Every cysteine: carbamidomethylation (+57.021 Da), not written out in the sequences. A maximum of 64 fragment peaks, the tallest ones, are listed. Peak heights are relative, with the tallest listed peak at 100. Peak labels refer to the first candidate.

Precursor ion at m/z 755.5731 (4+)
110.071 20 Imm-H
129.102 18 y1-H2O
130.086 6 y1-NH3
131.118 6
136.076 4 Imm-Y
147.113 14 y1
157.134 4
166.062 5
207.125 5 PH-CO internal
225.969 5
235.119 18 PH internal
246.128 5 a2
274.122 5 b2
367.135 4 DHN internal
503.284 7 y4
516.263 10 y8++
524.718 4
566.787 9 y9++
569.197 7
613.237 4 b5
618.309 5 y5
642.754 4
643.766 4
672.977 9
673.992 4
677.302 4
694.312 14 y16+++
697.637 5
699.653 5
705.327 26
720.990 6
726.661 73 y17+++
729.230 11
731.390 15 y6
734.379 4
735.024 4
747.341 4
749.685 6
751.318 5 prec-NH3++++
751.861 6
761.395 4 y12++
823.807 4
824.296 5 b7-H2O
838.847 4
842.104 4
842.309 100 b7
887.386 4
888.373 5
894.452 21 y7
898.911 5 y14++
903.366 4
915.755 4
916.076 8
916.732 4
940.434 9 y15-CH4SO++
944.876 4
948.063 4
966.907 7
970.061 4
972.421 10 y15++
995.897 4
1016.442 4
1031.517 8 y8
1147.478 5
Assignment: LCSDHNDPHM[+15.9949]CDFIETHYLDEQVK (prob. 99%)
PTMs: oxidation on M10; Formula: C127H187N35O45S3; Mass error: +1.7 ppm; Matched intensity: 66%; Bonds covered: 14 of 23; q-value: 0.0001; Order not fixed by the main ion series: L1-C2, S3-H5, N6-D7, C11-D12, F13-E15, E21-V23

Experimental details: The biological source of the sample is Scophthalmus maximus. Sample conditions: material: liver lipid droplets; time: 48 hours post-injection; treatment: PBS injection (control). Cleaved with trypsin. Fragmentation by HCD; spectra measured on Q Exactive HF.